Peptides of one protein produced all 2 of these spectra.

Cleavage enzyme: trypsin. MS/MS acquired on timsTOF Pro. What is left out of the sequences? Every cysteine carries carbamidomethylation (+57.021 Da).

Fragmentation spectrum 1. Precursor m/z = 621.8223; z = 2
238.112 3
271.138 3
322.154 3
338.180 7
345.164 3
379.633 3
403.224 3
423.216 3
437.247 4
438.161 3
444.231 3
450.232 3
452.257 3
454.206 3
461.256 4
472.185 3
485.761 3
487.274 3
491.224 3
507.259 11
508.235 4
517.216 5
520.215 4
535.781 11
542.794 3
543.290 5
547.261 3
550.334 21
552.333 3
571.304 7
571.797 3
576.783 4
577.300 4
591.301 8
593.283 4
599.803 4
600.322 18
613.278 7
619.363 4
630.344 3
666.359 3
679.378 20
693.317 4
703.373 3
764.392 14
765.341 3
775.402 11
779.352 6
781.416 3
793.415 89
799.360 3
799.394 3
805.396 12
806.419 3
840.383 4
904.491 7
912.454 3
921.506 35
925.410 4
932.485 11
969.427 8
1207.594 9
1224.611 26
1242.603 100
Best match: TGYKNELVYR (confident)
Fragment matches:
| m/z | ion |
|---|---|
| 793.415 | y(6) |
| 921.506 | y(7) |
| 550.334 | y(4) |
| 679.378 | y(5) |
| 775.402 | y(6)-H2O |
| 338.180 | y(2) |
| 904.491 | y(7)-NH3 |
| 571.304 | y(9)^2 |
| 693.317 | b(6) |
| 437.247 | y(3) |
| 461.256 | y(7)^2 |
| 450.232 | b(4) |
| 547.261 | b(5)-NH3 |
| 452.257 | y(7)-H2O^2 |
| 806.419 | b(7) |
| 444.231 | b(8)-H2O^2 |
| 542.794 | y(8)^2 |

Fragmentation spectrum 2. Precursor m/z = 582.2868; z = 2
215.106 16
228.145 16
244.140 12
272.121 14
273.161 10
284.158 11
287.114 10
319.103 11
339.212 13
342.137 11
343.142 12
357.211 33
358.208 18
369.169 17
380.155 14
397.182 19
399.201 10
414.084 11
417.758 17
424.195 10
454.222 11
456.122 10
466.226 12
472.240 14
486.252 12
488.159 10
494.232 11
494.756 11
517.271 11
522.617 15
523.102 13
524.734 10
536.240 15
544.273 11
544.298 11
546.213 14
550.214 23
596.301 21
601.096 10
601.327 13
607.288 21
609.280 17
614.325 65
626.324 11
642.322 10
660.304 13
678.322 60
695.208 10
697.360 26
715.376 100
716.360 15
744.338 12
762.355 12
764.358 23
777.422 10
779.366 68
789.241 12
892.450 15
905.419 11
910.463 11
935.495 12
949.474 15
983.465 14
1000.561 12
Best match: VDGITAANGM[Oxidation]AK (confident)
Fragment matches:
| m/z | ion |
|---|---|
| 779.366 | y(8) |
| 614.325 | y(7)-CH4SO |
| 678.322 | y(7) |
| 357.211 | internal ITAA |
| 607.288 | y(6) |
| 358.208 | y(4)-CH4SO |
| 215.106 | b(2) |
| 949.474 | y(10) |
| 892.450 | y(9) |
| 536.240 | y(5) |
| 272.121 | b(3) |
| 762.355 | y(8)-NH3 |
| 486.252 | b(5) |
| 466.226 | y(10)-H2O^2 |
| 319.103 | internal NGM[Oxidation] |

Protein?
Complement C3-like (LOC116064053, A0A8D0AA77, Sander lucioperca).